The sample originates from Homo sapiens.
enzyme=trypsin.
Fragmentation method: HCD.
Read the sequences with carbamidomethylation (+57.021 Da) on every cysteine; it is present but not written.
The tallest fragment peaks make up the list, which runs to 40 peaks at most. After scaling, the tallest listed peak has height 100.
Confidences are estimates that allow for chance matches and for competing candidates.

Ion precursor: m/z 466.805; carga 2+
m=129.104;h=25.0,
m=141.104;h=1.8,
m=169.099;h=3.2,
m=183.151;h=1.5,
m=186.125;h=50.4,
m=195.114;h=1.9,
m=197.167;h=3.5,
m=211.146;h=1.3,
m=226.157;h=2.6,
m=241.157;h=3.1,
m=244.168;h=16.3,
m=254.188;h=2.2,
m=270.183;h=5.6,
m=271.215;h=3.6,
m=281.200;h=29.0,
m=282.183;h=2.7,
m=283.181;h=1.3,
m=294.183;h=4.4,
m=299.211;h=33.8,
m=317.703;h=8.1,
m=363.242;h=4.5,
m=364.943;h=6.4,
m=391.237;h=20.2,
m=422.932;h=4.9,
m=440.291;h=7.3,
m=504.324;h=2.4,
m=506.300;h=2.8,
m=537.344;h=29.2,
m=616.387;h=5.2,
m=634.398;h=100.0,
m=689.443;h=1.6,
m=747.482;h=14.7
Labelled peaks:
y2	244.168
y4	440.291
y5	537.344
y6	634.398
y6^2+	317.703
y7	747.482
b2	186.125
b3	299.211
b7	689.443
y1-H2O	129.104
y2-H2O	226.157
b2-NH3	169.099
b3-H2O	281.200
b3-NH3	282.183
a3	271.215
IP-CO internal	183.151
PP internal	195.114
IP internal	211.146
PPV internal	294.183
PPPV internal	391.237
Top candidate: GKIPPPVPK
P(correct): 99%
Alternatives: n/a
Elemental formula: C45H77N11O10
Monoisotopic mass: 931.5855 Da
Bonds covered: 5 of 8
Protein: NHS-like protein 2 (NHSL2, Q5HYW2)